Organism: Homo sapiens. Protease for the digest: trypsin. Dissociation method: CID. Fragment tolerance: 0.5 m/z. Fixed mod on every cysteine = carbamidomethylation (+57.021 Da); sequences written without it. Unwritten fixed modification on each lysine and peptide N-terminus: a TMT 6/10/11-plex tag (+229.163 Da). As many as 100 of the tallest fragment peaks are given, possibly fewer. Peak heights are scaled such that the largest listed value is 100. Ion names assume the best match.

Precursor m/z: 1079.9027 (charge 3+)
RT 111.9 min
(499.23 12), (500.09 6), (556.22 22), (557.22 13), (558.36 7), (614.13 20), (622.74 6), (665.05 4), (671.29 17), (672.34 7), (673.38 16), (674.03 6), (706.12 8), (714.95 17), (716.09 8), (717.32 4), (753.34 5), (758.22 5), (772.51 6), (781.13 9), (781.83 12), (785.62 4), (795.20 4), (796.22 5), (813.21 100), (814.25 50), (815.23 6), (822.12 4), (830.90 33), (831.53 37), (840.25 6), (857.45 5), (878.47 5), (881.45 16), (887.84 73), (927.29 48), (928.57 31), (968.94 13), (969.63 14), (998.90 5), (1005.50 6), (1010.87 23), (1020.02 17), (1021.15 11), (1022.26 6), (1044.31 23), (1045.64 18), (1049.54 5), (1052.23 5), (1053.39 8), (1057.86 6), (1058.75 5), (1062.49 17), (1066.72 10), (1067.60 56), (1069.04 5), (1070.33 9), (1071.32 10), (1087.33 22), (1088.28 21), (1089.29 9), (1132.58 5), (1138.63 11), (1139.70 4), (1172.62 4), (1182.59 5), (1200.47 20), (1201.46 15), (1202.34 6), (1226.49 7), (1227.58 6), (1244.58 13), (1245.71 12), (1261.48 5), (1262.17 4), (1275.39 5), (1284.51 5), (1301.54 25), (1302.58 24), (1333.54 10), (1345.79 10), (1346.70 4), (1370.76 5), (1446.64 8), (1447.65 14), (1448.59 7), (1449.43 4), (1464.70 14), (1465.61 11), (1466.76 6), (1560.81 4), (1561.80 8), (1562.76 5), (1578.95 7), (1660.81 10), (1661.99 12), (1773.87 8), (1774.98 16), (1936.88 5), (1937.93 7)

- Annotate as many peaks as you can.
  y4	499.23
y5 +G	556.22
y7 +PC	813.21
y8 +N	927.29
y9 +C	1087.33
y10 +I	1200.47
y11 +T	1301.54
b4	671.29
b6 +PI	881.45
b9 +YSI	1244.58
b10 +T	1345.79
b10^2+	673.38
b11 +T	1446.64
b12 +D	1561.80
b13 +V	1660.81
b13^2+	830.90
b14 +L	1773.87
b14^2+	887.84
b15 +Y	1936.88
b15^2+	968.94
b16^2+ +T	1020.02
b20^2+	1261.48
y7-17	796.22
y9-17	1070.33
b14-18^2+	878.47
b17-18^2+ or b17-17^2+	1067.60
b4 iso1	672.34
y7 iso1	814.25
y10 iso1	1201.46
b9 iso1	1245.71
y11 iso1	1302.58
b10 iso1	1346.70
b12 iso1	1562.76
b13 iso1	1661.99
b15 iso1	1937.93

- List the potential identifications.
  #1 TILNPIYSITTDVLYTICNPCGPVQR: 0.99